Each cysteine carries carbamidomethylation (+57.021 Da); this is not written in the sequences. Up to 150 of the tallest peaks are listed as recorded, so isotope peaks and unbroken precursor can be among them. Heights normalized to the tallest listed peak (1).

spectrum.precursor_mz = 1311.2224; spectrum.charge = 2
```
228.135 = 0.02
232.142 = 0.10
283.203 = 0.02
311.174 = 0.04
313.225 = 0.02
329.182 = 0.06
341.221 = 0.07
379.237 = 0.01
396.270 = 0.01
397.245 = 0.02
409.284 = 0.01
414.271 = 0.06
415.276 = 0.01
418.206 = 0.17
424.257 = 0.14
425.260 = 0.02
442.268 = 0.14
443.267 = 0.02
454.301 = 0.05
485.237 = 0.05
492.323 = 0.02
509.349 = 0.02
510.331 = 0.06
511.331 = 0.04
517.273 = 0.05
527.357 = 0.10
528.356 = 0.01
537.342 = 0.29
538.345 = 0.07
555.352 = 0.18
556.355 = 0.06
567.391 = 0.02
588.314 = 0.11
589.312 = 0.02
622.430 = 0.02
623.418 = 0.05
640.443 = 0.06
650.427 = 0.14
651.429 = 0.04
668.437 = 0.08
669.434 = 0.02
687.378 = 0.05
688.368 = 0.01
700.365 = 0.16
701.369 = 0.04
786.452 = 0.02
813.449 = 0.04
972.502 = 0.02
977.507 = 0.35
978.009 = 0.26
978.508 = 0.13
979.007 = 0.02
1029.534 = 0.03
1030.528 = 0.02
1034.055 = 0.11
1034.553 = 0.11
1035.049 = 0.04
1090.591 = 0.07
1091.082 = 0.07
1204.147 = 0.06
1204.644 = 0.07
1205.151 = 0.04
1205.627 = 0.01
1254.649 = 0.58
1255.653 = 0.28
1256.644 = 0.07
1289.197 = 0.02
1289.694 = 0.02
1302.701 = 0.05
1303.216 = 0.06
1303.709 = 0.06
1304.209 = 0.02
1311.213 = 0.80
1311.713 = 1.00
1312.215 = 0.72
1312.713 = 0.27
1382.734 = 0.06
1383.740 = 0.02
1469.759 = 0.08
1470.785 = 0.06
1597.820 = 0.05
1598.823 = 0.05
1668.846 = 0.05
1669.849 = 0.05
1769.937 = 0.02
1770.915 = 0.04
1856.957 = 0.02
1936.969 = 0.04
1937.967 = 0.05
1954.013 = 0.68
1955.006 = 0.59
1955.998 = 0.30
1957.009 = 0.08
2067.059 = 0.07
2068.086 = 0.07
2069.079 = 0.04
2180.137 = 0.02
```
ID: TLGGILLPSTAQSKPQGGEVVAVGEGR (0.99)
Modified residues: none
Elemental formula: C113H193N33O38
Bonds covered: 20 of 26
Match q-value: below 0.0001
From protein: 20 kDa chaperonin, chloroplastic (CPN20, O65282)
Position in protein: 80-106
Labelled peaks:
  228.135 internal-LGG
  232.142 y2
  311.174 b4-18
  329.182 b4
  341.221 internal-LGGI
  414.271 a5
  415.276 a5 iso1
  418.206 y4
  424.257 b5-18
  425.260 b5-18 iso1
  442.268 b5
  443.267 b5 iso1
  485.237 internal-PSTAQ
  517.273 y5
  527.357 a6
  528.356 a6 iso1
  537.342 b6-18
  538.345 b6-18 iso1
  555.352 b6
  556.355 b6 iso1
  588.314 y6
  589.312 y6 iso1
  640.443 a7
  650.427 b7-18
  651.429 b7-18 iso1
  668.437 b7
  669.434 b7 iso1
  687.378 y7
  786.452 y8
  972.502 y10
  977.507 y20^2+
  978.009 y20^2+ iso1
  978.508 y20^2+ iso2
  979.007 y20^2+ iso3
  1029.534 y11
  1034.055 y21^2+
  1034.553 y21^2+ iso1
  1035.049 y21^2+ iso2
  1090.591 y22^2+
  1204.147 y25^2+
  1204.644 y25^2+ iso1
  1205.151 y25^2+ iso2
  1254.649 y13
  1255.653 y13 iso1
  1302.701 precursor-17^2+
  1311.213 precursor^2+
  1311.713 precursor^2+ iso1
  1312.215 precursor^2+ iso2
  1312.713 precursor^2+ iso3
  1382.734 y14
  1383.740 y14 iso1
  1469.759 y15
  1597.820 y16
  1598.823 y16 iso1
  1668.846 y17
  1669.849 y17 iso1
  1769.937 y18
  1856.957 y19
  1936.969 y20-17
  1937.967 y20-17 iso1
  1954.013 y20
  1955.006 y20 iso1
  1955.998 y20 iso2
  1957.009 y20 iso3
  2067.059 y21
  2180.137 y22

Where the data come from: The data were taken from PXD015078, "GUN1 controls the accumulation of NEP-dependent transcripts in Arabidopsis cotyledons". The sample was obtained from Arabidopsis thaliana. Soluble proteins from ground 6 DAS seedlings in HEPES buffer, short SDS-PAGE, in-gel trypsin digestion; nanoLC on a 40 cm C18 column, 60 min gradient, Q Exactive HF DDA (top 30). Sample conditions: strain: Col-0; genotype: wild type; material: seedlings (cotyledons); treatment: none (no lincomycin); time: 6 days after sowing; extract: soluble protein fraction. Proteins were proteolysed with trypsin.